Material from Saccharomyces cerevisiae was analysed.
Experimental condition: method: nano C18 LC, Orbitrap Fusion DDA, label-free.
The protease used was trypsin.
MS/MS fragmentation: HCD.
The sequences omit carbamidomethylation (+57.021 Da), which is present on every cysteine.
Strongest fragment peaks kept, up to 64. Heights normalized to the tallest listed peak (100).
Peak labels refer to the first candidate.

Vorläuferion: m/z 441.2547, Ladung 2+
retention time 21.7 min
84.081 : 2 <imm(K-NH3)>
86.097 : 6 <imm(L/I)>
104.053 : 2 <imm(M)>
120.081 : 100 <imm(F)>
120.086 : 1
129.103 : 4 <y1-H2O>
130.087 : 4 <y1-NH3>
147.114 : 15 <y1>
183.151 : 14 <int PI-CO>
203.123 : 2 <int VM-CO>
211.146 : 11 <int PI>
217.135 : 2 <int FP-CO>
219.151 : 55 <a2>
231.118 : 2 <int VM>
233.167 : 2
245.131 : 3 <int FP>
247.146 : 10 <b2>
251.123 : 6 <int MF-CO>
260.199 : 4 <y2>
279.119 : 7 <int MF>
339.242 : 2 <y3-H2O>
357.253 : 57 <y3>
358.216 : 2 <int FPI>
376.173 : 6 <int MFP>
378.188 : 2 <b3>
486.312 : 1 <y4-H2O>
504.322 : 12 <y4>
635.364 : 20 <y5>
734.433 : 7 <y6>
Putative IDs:
- FVMFPIK (0.99)
Modified residues: none
Molecular formula: C45H68N8O8S
Precursor mass error: +7.7 ppm
Share of listed intensity explained: 99%
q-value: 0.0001
Taxon: Saccharomyces cerevisiae